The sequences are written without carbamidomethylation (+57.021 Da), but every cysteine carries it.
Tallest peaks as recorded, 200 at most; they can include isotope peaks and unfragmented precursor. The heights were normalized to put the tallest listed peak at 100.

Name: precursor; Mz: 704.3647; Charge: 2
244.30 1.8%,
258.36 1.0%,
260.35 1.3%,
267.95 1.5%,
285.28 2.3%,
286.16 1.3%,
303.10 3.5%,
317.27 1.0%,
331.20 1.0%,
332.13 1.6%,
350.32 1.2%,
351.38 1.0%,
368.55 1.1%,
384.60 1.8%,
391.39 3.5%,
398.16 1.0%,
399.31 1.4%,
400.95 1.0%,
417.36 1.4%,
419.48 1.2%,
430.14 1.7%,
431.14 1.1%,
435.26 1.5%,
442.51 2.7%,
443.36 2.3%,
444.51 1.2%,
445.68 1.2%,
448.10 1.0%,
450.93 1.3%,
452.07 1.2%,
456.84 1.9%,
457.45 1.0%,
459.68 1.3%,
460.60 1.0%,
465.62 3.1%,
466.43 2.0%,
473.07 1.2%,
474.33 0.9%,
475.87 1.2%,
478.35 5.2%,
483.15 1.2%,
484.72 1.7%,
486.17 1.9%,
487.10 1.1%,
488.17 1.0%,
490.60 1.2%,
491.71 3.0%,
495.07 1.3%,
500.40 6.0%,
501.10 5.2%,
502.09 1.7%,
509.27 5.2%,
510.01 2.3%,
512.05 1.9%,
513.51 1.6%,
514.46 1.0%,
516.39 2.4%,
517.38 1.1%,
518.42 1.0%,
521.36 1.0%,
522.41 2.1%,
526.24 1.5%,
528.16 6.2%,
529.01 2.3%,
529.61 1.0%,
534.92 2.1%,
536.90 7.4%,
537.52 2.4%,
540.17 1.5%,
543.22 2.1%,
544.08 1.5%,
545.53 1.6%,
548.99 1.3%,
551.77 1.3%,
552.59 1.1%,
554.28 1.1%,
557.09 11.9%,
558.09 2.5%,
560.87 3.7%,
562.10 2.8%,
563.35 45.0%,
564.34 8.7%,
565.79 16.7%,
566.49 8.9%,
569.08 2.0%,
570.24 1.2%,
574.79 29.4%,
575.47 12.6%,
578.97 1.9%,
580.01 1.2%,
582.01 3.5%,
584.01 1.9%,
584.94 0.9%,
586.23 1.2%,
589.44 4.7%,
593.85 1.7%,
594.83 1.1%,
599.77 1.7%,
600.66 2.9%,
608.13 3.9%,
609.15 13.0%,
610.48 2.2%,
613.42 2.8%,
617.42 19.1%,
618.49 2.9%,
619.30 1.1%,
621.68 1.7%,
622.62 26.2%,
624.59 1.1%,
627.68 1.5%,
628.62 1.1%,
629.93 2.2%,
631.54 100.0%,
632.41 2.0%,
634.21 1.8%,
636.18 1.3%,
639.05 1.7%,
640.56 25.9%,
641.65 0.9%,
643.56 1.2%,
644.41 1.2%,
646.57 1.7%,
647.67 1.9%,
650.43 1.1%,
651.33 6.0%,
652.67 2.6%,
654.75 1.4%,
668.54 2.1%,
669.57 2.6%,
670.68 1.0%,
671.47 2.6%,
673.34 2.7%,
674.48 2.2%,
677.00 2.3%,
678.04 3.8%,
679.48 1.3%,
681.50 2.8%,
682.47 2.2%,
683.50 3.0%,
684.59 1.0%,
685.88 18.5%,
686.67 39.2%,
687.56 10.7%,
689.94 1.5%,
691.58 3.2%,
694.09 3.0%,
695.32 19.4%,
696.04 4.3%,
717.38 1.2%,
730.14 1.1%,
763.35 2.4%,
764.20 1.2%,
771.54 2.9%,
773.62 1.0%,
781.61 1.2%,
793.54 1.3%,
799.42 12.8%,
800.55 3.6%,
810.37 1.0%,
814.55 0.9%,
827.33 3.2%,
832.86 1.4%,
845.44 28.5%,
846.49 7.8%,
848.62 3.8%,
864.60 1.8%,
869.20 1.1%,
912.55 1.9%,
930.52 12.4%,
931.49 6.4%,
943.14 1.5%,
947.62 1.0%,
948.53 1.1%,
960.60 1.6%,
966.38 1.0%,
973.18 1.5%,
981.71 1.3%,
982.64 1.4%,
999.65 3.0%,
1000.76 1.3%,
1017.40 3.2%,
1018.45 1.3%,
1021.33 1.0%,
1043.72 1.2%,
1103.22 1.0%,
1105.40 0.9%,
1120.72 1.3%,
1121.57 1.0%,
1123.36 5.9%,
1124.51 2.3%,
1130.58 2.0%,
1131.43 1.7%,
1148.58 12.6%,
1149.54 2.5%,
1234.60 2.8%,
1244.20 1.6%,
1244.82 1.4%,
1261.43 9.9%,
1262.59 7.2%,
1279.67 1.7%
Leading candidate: KRYDHVMSMIK
ID confidence: 99%
Formula: C61H102N18O16S2 | Monoisotopic mass: 1406.7163 Da | Error: -1.0 ppm | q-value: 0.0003 | Observed mass: 1406.715 Da
Assigned peaks:
285.28 → b2
478.35 → y4
563.35 → b4
564.34 → b4 iso1
565.79 → b9-H2O 2+
574.79 → b9 2+
609.15 → y5
631.54 → b10 2+ or y10-H2O 2+
640.56 → y10 2+
695.32 → parent-H2O 2+
799.42 → b6
800.55 → b6 iso1
845.44 → y7
846.49 → y7 iso1
930.52 → b7
931.49 → b7 iso1
1017.40 → b8
1018.45 → b8 iso1
1130.58 → b9-H2O
1131.43 → b9-H2O iso1
1148.58 → b9
1149.54 → b9 iso1

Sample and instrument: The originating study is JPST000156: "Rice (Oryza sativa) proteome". The sample derives from Oryza sativa. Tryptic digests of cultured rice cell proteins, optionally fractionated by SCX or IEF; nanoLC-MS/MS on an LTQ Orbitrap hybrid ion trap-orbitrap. Sample details: material: undifferentiated cultured cells; extract: tryptic digest. Digestion protease: trypsin. Instrument | LTQ Orbitrap. Fragment masses are of low resolution, good to about 0.5 m/z.